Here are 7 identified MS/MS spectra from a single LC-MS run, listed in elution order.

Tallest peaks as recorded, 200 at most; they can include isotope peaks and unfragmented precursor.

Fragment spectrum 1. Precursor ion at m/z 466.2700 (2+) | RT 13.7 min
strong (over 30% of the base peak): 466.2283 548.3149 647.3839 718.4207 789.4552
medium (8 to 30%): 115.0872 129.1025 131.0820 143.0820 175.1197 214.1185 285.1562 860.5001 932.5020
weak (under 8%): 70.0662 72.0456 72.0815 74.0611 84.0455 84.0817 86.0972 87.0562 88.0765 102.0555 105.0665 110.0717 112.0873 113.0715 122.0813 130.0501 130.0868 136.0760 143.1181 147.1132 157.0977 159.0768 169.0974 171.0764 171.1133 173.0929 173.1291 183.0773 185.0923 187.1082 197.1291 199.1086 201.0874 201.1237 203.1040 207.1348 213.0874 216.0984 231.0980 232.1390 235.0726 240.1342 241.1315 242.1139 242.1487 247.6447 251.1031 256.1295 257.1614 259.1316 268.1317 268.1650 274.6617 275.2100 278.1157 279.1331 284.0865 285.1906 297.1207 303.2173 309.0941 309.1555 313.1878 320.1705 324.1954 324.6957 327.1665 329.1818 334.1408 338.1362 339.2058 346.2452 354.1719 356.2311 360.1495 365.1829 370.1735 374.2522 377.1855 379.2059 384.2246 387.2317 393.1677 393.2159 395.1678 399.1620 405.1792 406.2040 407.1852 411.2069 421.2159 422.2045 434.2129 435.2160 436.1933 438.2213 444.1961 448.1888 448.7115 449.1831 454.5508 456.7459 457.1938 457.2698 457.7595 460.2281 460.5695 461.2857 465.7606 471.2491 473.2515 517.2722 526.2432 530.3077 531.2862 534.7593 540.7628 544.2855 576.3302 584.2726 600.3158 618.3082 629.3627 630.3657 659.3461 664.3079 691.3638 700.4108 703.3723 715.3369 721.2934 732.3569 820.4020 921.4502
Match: AAAAVSSAKR
Posterior probability: 0.99
Elemental formula: C38H70N14O13
Calculated monoisotopic mass: 930.5247 Da
Share of listed intensity explained: 58%
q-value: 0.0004
Organism: Homo sapiens
Interpreted peaks:
175.1197  y_1
303.2173  y_2
374.2522  y_3
461.2857  y_4
548.3149  y_5
274.6617  y_5++
647.3839  y_6
324.1954  y_6++
718.4207  y_7
789.4552  y_8
860.5001  y_9
143.0820  b_2
214.1185  b_3
285.1562  b_4
384.2246  b_5
530.3077  y_5-H2O
531.2862  y_5-NH3
700.4108  y_7-H2O
115.0872  a_2
257.1614  a_4
356.2311  a_5
457.2698  p-H2O++
457.7595  p-NH3++
131.0820  int SA-CO
143.1181  int AV-CO
159.0768  int SA
169.0974  int VS-H2O
171.1133  int AV
187.1082  int VS
242.1487  int AAV
313.1878  int AAAV
329.1818  int AAVS
72.0815  imm(V)
84.0817  imm(K-NH3)
112.0873  imm(R-NH3)
324.6957  y_6++ isotope

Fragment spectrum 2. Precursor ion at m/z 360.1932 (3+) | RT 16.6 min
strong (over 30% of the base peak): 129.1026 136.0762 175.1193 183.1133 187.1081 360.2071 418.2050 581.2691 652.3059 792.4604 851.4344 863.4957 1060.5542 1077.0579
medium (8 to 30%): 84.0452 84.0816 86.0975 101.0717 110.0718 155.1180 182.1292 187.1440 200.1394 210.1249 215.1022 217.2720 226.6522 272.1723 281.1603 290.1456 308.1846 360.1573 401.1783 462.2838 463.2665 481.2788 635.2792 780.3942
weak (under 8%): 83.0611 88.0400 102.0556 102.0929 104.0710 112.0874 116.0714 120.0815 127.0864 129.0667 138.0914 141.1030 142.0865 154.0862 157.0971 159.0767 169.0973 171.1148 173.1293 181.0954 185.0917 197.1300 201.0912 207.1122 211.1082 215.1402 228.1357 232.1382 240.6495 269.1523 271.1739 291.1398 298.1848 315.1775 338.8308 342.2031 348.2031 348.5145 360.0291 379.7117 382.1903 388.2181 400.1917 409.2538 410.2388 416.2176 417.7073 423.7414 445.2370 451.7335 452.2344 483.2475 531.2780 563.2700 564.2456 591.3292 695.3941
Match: QVAKAYQDR
Posterior probability: 0.99
Elemental formula: C46H75N15O15
Calculated monoisotopic mass: 1077.5567 Da
Share of listed intensity explained: 43%
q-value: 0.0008
Organism: Homo sapiens
Interpreted peaks:
175.1193  y_1
290.1456  y_2
418.2050  y_3
581.2691  y_4
291.1398  y_4++
652.3059  y_5
780.3942  y_6
851.4344  y_7
228.1357  b_2
400.1917  y_3-H2O
401.1783  y_3-NH3
201.0912  y_3-NH3++
564.2456  y_4-NH3
635.2792  y_5-NH3
382.1903  y_6-NH3++
417.7073  y_7-NH3++
210.1249  b_2-H2O
211.1082  b_2-NH3
281.1603  b_3-H2O
409.2538  b_4-H2O
410.2388  b_4-NH3
481.2788  b_5-NH3
240.6495  b_5-H2O++
101.0717  a_1
200.1394  a_2
271.1739  a_3
171.1148  int VA
84.0452  imm(Q-NH3)
84.0816  imm(K-NH3)
88.0400  imm(D)
112.0874  imm(R-NH3)
136.0762  imm(Y)

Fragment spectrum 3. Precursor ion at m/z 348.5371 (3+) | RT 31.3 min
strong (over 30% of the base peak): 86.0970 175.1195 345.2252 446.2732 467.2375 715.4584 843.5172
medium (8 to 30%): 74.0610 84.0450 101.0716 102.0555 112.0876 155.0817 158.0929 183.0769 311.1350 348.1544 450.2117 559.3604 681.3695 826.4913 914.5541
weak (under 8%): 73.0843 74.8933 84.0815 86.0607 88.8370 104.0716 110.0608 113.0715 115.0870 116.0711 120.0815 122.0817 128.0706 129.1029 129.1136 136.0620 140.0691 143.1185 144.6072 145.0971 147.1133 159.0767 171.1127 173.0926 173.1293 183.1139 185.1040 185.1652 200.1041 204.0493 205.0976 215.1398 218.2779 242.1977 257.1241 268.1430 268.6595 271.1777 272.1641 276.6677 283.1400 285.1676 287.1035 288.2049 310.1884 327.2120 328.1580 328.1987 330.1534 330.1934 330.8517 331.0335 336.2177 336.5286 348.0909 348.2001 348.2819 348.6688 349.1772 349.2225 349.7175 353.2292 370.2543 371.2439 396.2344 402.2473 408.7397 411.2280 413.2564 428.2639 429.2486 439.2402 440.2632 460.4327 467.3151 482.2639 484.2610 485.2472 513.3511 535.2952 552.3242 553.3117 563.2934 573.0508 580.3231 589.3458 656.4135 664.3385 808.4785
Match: EAQRITGLR
Posterior probability: 0.99
Elemental formula: C43H78N16O14
Calculated monoisotopic mass: 1042.5883 Da
Share of listed intensity explained: 76%
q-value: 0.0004
Organism: Homo sapiens
Interpreted peaks:
175.1195  y_1
288.2049  y_2
144.6072  y_2++
345.2252  y_3
446.2732  y_4
559.3604  y_5
715.4584  y_6
843.5172  y_7
914.5541  y_8
485.2472  b_4
158.0929  y_1-NH3
271.1777  y_2-NH3
327.2120  y_3-H2O
328.1987  y_3-NH3
428.2639  y_4-H2O
429.2486  y_4-NH3
826.4913  y_7-NH3
413.2564  y_7-H2O++
183.0769  b_2-H2O
311.1350  b_3-H2O
467.2375  b_4-H2O
580.3231  b_5-H2O
681.3695  b_6-H2O
102.0555  a_1
173.0926  a_2
143.1185  int GL-CO
159.0767  int TG
171.1127  int GL
200.1041  int AQ
215.1398  int IT
285.1676  int QR
353.2292  int RIT-H2O
371.2439  int RIT
74.0610  imm(T)
84.0450  imm(E-H2O)
86.0970  imm(L/I)
101.0716  imm(Q)
112.0876  imm(R-NH3)
129.1136  imm(R)

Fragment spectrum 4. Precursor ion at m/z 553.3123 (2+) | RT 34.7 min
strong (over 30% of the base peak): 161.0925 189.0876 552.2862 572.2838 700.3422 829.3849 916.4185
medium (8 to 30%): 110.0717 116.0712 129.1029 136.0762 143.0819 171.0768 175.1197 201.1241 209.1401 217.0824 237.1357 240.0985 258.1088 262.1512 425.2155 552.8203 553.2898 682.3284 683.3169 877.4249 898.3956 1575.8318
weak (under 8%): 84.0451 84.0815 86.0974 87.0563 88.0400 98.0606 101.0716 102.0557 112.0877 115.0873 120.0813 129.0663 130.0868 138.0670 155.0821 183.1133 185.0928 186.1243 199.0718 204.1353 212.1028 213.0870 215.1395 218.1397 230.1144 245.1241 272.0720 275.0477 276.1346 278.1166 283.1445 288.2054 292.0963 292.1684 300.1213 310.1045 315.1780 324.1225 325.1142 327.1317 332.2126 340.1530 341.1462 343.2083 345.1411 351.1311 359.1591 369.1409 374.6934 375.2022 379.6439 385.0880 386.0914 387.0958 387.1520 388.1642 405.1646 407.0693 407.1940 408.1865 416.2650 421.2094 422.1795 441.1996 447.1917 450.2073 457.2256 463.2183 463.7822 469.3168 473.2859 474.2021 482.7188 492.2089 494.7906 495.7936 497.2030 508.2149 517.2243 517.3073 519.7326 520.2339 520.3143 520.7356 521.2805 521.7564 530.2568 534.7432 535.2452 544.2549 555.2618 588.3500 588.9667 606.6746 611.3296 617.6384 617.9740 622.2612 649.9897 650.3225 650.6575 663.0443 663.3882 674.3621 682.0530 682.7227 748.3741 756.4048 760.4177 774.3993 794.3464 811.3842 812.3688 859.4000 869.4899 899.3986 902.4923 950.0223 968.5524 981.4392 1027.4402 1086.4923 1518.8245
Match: HVIFNYKGK
Posterior probability: 0.90
Elemental formula: C53H80N14O12
Calculated monoisotopic mass: 1104.6080 Da
Share of listed intensity explained: 10%
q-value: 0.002
Organism: Homo sapiens
Interpreted peaks:
204.1353  y_2
756.4048  y_6
869.4899  y_7
968.5524  y_8
237.1357  b_2
611.3296  b_5
774.3993  b_6
902.4923  b_7
129.1029  y_1-H2O
130.0868  y_1-NH3
186.1243  y_2-H2O
332.2126  b_3-H2O
209.1401  a_2
84.0815  imm(K-NH3)
86.0974  imm(L/I)
87.0563  imm(N)
110.0717  imm(H)
120.0813  imm(F)
136.0762  imm(Y)
Further peaks fit a co-eluting peptide: STSEQFYSR, 2+, precursor 552.75. Ions: y_1 175.1197, b_2 189.0876, y_2 262.1512, b_4 405.1646, y_3 425.2155, y_4 572.2838, y_5 700.3422, y_6 829.3849, y_7 916.4185

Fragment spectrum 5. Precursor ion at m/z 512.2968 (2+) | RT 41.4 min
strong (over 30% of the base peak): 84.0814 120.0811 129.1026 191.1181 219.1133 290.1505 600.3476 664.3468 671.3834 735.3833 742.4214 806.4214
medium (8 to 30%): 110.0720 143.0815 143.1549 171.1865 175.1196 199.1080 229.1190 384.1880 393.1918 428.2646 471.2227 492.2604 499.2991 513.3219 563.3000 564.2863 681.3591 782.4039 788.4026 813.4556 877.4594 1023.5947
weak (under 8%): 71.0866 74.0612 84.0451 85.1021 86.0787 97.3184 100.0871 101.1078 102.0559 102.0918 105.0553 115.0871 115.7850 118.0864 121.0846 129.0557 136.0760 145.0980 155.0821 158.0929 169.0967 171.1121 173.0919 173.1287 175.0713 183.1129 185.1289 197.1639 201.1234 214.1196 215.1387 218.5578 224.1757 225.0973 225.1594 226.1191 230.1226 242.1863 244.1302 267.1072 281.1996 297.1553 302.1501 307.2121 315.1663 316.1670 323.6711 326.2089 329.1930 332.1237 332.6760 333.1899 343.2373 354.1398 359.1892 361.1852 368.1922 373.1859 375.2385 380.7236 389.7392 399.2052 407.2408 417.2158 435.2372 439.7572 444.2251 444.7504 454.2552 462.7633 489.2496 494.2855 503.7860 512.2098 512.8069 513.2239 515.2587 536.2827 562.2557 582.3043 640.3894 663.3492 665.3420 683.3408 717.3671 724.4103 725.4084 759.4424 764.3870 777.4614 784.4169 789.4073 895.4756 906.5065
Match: KLTPLSHEV
Posterior probability: 0.90
Elemental formula: C46H78N12O14
Calculated monoisotopic mass: 1022.5760 Da
Share of listed intensity explained: 15%
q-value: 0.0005
Interpreted peaks:
118.0864  y_1
384.1880  y_3
471.2227  y_4
681.3591  y_6
782.4039  y_7
242.1863  b_2
343.2373  b_3
777.4614  b_7
906.5065  b_8
229.1190  y_2-H2O
663.3492  y_6-H2O
764.3870  y_7-H2O
224.1757  b_2-H2O
225.1594  b_2-NH3
326.2089  b_3-NH3
380.7236  b_7-NH3++
444.7504  b_8-H2O++
101.1078  a_1
503.7860  p-NH3++
74.0612  imm(T)
84.0451  imm(E-H2O)
84.0814  imm(K-NH3)
102.0559  imm(E)
110.0720  imm(H)
230.1226  y_2-H2O isotope

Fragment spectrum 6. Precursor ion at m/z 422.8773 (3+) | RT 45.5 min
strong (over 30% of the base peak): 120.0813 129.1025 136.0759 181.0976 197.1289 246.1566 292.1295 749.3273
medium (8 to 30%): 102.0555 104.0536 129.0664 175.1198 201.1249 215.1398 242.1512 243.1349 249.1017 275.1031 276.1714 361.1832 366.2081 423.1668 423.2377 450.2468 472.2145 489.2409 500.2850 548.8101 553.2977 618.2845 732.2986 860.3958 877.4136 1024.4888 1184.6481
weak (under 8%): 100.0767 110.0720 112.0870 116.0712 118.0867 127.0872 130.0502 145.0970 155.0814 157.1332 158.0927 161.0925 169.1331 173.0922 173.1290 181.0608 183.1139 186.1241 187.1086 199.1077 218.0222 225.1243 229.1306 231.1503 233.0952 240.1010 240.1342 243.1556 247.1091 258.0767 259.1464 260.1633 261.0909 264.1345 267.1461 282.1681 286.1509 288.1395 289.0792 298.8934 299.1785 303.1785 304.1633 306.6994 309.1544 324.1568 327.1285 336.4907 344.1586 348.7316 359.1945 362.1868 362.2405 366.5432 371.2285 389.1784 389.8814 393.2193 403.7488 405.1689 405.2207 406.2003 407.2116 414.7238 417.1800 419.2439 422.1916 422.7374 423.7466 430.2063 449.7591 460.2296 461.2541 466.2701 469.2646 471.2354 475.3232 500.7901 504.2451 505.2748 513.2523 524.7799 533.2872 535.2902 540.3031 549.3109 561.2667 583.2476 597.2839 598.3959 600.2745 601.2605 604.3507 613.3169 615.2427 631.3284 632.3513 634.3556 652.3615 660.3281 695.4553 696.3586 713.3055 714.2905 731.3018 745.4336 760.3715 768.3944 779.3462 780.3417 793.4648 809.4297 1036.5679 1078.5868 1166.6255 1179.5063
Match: EIFKMEQDAR
Posterior probability: 0.99
Elemental formula: C54H87N15O18S
Calculated monoisotopic mass: 1265.6074 Da
Share of listed intensity explained: 42%
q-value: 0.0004
Organism: Homo sapiens
Interpreted peaks:
175.1198  y_1
246.1566  y_2
361.1832  y_3
181.0976  y_3++
489.2409  y_4
618.2845  y_5
749.3273  y_6
877.4136  y_7
1024.4888  y_8
243.1349  b_2
158.0927  y_1-NH3
229.1306  y_2-NH3
344.1586  y_3-NH3
471.2354  y_4-H2O
472.2145  y_4-NH3
600.2745  y_5-H2O
601.2605  y_5-NH3
732.2986  y_6-NH3
860.3958  y_7-NH3
430.2063  y_7-H2O++
225.1243  b_2-H2O
500.2850  b_4-H2O
631.3284  b_5-H2O
760.3715  b_6-H2O
102.0555  a_1
215.1398  a_2
233.0952  int ME-CO
261.0909  int ME
276.1714  int FK
407.2116  int FKM
104.0536  imm(M)
112.0870  imm(R-NH3)
120.0813  imm(F)
362.1868  y_3 isotope

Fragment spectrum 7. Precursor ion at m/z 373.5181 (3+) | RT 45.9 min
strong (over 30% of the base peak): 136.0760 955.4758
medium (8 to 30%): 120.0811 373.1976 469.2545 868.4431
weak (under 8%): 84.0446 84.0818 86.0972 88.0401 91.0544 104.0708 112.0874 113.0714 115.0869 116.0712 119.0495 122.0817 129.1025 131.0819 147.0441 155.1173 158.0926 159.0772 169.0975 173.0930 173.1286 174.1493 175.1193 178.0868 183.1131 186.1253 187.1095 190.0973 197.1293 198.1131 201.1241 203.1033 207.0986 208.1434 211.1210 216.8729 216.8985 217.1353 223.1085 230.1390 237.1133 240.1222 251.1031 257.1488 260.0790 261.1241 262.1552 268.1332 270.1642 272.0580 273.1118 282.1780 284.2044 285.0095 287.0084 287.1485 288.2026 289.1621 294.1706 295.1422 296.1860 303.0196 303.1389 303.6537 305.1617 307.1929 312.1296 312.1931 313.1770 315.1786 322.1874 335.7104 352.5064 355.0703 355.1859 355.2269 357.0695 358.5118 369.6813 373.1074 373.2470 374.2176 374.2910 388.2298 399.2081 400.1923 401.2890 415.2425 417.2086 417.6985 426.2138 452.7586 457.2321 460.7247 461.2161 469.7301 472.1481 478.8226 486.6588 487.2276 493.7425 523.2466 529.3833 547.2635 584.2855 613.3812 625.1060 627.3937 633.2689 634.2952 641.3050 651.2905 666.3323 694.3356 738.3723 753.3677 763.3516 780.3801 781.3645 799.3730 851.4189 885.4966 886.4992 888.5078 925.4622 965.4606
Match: YSARGDFFR
Posterior probability: 0.99
Elemental formula: C51H71N15O14
Calculated monoisotopic mass: 1117.5305 Da
Share of listed intensity explained: 65%
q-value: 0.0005
Organism: Homo sapiens
Interpreted peaks:
175.1193  y_1
322.1874  y_2
469.2545  y_3
584.2855  y_4
641.3050  y_5
399.2081  y_6++
868.4431  y_7
955.4758  y_8
251.1031  b_2
268.1332  b_5++
158.0926  y_1-NH3
305.1617  y_2-NH3
780.3801  y_6-NH3
851.4189  y_7-NH3
426.2138  y_7-NH3++
469.7301  y_8-NH3++
461.2161  b_4-NH3
633.2689  b_6-NH3
223.1085  a_2
131.0819  int SA-CO
159.0772  int SA
295.1422  int FF
315.1786  int SAR
400.1923  int ARGD
88.0401  imm(D)
112.0874  imm(R-NH3)
120.0811  imm(F)
136.0760  imm(Y)

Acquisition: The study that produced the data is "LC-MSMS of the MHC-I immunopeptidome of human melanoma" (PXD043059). Sample: Homo sapiens. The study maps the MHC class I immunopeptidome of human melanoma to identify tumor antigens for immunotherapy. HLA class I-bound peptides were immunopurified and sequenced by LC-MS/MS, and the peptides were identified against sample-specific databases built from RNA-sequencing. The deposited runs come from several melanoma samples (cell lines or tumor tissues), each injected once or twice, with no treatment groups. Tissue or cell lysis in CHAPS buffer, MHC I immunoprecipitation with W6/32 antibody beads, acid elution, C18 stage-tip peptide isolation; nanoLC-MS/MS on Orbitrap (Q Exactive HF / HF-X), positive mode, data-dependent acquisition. Sample conditions: extract: MHC class I immunoprecipitated peptides. Undigested sample; no protease applied.